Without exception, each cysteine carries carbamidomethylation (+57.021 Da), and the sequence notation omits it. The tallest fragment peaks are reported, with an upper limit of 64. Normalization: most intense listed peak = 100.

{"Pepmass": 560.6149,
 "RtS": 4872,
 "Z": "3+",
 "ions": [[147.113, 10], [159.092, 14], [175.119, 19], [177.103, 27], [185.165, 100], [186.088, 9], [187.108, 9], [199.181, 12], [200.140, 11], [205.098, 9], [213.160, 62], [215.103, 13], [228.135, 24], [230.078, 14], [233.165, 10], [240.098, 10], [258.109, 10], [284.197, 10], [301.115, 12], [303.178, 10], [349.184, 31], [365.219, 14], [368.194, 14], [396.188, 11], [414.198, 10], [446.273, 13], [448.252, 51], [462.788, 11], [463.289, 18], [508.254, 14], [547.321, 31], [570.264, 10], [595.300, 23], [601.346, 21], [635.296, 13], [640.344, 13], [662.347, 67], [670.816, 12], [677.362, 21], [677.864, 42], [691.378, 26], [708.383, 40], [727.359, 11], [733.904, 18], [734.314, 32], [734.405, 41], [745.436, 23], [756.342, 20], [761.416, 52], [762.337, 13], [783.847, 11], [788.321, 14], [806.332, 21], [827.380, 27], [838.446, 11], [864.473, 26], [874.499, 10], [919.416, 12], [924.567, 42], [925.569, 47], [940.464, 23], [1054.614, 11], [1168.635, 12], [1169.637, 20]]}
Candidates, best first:
* GFGTDEQAIVDVVSSR, 99%
Modifications: none | Chemical formula: C71H114N20O27 | Calculated monoisotopic mass: 1678.8162 Da | Precursor mass error: +3.9 ppm | Intensity explained: 25% | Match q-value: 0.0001 | Neutral mass: 1678.823 Da | Residues whose order the peaks leave open: G1-F2, G3-A8
Matched peaks: 175.119 -> y(1), 177.103 -> a(2), 205.098 -> b(2), 284.197 -> int(AIV), 349.184 -> y(3), 448.252 -> y(4), 547.321 -> y(5), 662.347 -> y(6), 761.416 -> y(7), 788.321 -> b(8)-H2O, 806.332 -> b(8), 874.499 -> y(8), 919.416 -> b(9)
Probably mixed in: VLLGQDEPLIHVFAK/3 at m/z 560.32, with 147.113 -> y(1), 213.160 -> b(2), 365.219 -> y(3), 601.346 -> y(5), 924.567 -> y(8), 1168.635 -> y(10)

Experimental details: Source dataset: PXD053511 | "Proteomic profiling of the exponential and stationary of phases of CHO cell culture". Source species: Cricetulus griseus. Conditions of this sample: strain: CHO-K1GS (non-antibody producing); material: cell pellet; medium: CD FortiCHO with 4 mM L-glutamine; treatment: cycloheximide before harvest; dose: 100 µg/ml for 5 min; time: 96 h (exponential phase). Proteins were subjected to digestion with trypsin. Instrument = Orbitrap Eclipse; fragmentation = HCD.